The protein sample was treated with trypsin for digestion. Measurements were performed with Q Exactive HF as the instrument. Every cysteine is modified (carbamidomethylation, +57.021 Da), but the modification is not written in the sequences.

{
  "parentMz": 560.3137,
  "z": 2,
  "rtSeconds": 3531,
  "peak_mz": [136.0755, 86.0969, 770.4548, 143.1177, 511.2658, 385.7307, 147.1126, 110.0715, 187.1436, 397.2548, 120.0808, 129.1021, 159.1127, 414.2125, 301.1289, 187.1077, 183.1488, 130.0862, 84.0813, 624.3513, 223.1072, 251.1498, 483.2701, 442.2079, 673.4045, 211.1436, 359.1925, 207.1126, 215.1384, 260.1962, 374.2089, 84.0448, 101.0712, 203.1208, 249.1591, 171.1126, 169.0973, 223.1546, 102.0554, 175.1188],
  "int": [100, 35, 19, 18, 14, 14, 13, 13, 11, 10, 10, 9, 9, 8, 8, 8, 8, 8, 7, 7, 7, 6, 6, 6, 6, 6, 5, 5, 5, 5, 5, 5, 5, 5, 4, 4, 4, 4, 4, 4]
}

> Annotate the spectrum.
y1 +K	147.11
y2 +I	260.20
y3 +H	397.25
y5 +IY	673.40
y6 +P	770.45
y6++	385.73
b2 +VS	187.11
y1-H2O	129.10
y1-NH3	130.09
b2-H2O	169.10
a2	159.11
int. PI-CO	183.15
int. PI	211.14
int. HI-CO	223.15
int. HI	251.15
int. YH	301.13
int. YPI	374.21
int. IYH	414.21
int. PIYH	511.27
int. PIYHI	624.35
imm. K-NH3	84.08
imm. L/I	86.10
imm. H	110.07
imm. Y	136.08

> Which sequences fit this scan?
VSYPIYHIK, secure

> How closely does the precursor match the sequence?
The calculated m/z is 560.3135, so the error is +0.4 ppm.